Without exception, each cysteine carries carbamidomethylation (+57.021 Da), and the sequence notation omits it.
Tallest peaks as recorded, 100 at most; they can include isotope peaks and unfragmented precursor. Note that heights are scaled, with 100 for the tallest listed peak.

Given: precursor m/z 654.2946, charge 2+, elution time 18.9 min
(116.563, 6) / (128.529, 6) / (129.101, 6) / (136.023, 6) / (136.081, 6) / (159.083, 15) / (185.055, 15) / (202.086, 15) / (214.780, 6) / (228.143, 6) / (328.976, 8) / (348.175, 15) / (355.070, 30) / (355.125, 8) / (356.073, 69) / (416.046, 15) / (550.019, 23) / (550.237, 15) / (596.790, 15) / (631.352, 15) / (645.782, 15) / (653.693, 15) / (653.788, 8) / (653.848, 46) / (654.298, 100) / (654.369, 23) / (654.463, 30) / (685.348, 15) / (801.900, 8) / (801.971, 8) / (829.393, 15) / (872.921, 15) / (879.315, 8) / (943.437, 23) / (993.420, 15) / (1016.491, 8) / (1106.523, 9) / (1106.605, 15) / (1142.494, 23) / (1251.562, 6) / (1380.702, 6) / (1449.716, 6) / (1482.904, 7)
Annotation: 129.101 (y1-18), 185.055 (b2-17), 202.086 (b2), 645.782 (precursor-17^2), 654.298 (precursor^2), 829.393 (y6), 943.437 (y7), 1106.523 (y8)
Candidate peptides:
1. SNYNWDHLMK - probable
Molecular formula: C58H82N16O17S
Error: -1.4 ppm
Cleavages seen: 3 of 9
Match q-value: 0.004
Neutral mass: 1306.575 Da
Order not fixed by the main ion series: S1-N2, W5-K10

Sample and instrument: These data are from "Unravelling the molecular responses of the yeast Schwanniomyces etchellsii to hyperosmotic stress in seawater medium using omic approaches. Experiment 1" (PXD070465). Recorded for this sample: organism: Schwanniomyces etchellsii; strain: CECT 11406; material: yeast cells. The digesting enzyme was trypsin. The data come from TripleTOF 6600+.